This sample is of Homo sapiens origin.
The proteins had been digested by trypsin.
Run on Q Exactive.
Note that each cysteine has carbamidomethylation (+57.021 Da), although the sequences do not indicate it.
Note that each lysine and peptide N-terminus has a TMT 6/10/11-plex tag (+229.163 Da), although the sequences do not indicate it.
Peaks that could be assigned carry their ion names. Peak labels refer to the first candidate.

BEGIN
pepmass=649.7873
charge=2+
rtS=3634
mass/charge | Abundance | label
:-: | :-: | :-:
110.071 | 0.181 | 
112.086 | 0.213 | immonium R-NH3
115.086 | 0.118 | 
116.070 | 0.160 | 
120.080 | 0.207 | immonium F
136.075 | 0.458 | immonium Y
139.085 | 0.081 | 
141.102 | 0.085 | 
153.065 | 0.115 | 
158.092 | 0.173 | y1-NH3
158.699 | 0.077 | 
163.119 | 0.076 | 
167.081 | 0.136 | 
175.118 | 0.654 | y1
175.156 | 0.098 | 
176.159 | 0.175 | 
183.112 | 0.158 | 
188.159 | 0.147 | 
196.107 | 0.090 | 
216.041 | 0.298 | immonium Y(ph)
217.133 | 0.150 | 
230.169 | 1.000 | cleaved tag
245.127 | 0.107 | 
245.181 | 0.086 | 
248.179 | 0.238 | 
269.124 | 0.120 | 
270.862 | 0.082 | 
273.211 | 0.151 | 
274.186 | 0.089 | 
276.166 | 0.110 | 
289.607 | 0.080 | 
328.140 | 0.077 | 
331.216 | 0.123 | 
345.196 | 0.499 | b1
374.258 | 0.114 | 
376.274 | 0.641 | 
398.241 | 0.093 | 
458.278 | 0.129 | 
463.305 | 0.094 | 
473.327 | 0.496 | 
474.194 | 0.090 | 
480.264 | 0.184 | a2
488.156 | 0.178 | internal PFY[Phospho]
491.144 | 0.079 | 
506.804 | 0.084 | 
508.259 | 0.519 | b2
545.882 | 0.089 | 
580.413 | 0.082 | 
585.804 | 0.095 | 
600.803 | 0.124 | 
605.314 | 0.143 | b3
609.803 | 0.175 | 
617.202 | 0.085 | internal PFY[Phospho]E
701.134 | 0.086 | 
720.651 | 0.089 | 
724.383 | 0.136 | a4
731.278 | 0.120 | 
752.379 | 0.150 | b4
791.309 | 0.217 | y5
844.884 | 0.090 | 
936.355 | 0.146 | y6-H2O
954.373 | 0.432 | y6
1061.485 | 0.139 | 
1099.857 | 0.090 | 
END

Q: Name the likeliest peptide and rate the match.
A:
- DYPFY[Phospho]ER: 99%

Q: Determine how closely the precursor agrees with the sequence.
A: Taking 649.7864 as the calculated m/z, the error equals +1.3 ppm.

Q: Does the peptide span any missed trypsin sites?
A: No, none.

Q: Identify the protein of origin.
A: RNA-binding protein 15 (RBM15, Q96T37), residues 332 to 338.